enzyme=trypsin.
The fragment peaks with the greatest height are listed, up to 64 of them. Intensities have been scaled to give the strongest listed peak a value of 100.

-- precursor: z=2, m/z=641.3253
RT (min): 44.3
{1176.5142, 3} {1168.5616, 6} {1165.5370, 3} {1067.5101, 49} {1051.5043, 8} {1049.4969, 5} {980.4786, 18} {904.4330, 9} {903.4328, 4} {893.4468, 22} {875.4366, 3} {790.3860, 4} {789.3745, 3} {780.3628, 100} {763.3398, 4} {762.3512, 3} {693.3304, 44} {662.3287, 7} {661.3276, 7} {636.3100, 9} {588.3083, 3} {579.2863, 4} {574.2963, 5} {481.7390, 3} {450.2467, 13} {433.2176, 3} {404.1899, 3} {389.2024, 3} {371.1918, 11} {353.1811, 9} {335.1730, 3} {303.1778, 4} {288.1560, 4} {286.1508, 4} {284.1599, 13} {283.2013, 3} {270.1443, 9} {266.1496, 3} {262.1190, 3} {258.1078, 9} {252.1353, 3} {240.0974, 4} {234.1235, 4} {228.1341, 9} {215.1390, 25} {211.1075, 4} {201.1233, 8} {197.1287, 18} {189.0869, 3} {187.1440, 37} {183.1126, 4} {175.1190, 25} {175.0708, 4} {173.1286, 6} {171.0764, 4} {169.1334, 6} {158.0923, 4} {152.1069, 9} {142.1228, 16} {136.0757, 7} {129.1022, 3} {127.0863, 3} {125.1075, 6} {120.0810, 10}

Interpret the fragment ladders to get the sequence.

The 2+ precursor at m/z 641.3253 corresponds to a neutral mass of 1280.636 Da.

Series: y; read from: C-terminus; start: water plus a proton (19.018):
y1 175.1190: +156.1012 = R
y2 303.1778: +128.0588 = Q
y3 450.2467: +147.0689 = F
y4 579.2863: +129.0396 = E
y5 636.3100: +57.0237 = G
y6 693.3304: +57.0204 = G
y7 780.3628: +87.0324 = S
y8 893.4468: +113.0840 = L/I
y9 980.4786: +87.0318 = S
y10 1067.5101: +87.0315 = S
y11 1168.5616: +101.0515 = T
Difference between MH+ and the last y ion: 113.08 = L/I

b series, N-terminal end first, starting from the mass of a proton (1.007):
b2 215.1390: +214.1317 = perhaps L/I + T (order unknown)
b4 389.2024: +174.0634 = perhaps A + C, or S + S (order unknown)

So the match is LTSSLSGGEFQR, and its mass works out to 1280.636 Da. Caveat: nothing in these steps tells L from I.

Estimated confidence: 0.99
Ions assigned:
120.0810 immonium F
158.0923 y1-NH3
171.0764 TS-H2O internal
173.1286 SL-CO internal
175.0708 SS internal
175.1190 y1
183.1126 SL-H2O internal
187.1440 a2
189.0869 TS internal
197.1287 b2-H2O
201.1233 SL internal
215.1390 b2
270.1443 SSL-H2O internal
284.1599 b3-H2O
286.1508 y2-NH3
288.1560 SSL internal
303.1778 y2
371.1918 b4-H2O
389.2024 b4
433.2176 y3-NH3
450.2467 y3
481.7390 y9-H2O++
579.2863 y4
636.3100 y5
693.3304 y6
762.3512 y7-H2O
763.3398 y7-NH3
780.3628 y7
875.4366 y8-H2O
893.4468 y8
980.4786 y9
1049.4969 y10-H2O
1067.5101 y10
1168.5616 y11